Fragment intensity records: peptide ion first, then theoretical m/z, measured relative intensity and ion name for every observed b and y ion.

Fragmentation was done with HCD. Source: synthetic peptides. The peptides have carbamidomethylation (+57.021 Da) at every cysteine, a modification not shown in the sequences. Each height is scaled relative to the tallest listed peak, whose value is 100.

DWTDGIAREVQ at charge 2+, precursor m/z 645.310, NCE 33
147.076	100	y1
246.145	9	y2
302.114	71	b2
403.161	9	b3
518.188	1	b4
531.289	18	y4
575.210	7	b5
602.326	68	y5
715.410	14	y6
772.431	74	y7
887.458	54	y8
915.432	4	b8
988.506	74	y9
1044.474	17	b9
1143.543	13	b10

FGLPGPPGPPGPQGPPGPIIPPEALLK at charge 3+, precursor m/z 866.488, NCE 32
147.113	13	y1
205.097	9	b2
260.197	5	y2
318.181	9	b3
373.281	6	y3
384.237	7	y7++
444.318	5	y4
472.255	6	b5
545.847	5	y10++
569.308	5	b6
670.413	4	y6
671.411	39	y13++
723.382	11	b8
767.466	100	y7
880.550	11	y8
938.041	10	y19++
974.509	7	b11
1063.604	7	y22++
1090.687	23	y10
1140.641	8	y24++
1147.708	7	y11
1199.621	6	b13
1244.761	23	y12
1256.642	16	b14
1341.814	5	y13

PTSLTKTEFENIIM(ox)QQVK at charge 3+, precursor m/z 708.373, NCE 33
147.113	27	y1
199.108	51	b2
246.181	14	y2
286.140	11	b3
374.240	14	y3
381.713	11	y6++
399.224	10	b4
429.732	3	b8++
438.255	3	y7++
500.271	17	b5
502.298	24	y4
567.787	15	b10++
624.809	28	b11++
628.366	7	b6
633.332	4	y10++
649.334	67	y5
681.351	14	b12++
762.418	100	y6
812.424	9	y13++
858.457	12	b8
862.948	14	y14++
875.502	22	y7
919.490	6	y15++
939.469	5	b16++
963.006	14	y16++
989.545	24	y8
1005.525	12	b9
1013.530	13	y17++
1118.587	13	y9
1134.568	14	b10
1248.611	20	b11
1265.656	10	y10
1394.698	9	y11
1495.746	9	y12

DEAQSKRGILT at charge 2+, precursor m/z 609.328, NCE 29
120.066	7	y1
233.150	21	y2
245.077	100	b2
316.114	31	b3
408.204	5	b7++
436.715	3	b8++
444.173	11	b4
451.775	13	y8++
487.293	81	y9++
493.257	29	b9++
531.205	5	b5
549.799	54	b10++
551.814	49	y10++
559.356	11	y5
687.451	14	y6
774.483	55	y7
815.401	7	b7
872.422	3	b8
902.542	30	y8
973.579	25	y9
985.506	19	b9
1098.590	7	b10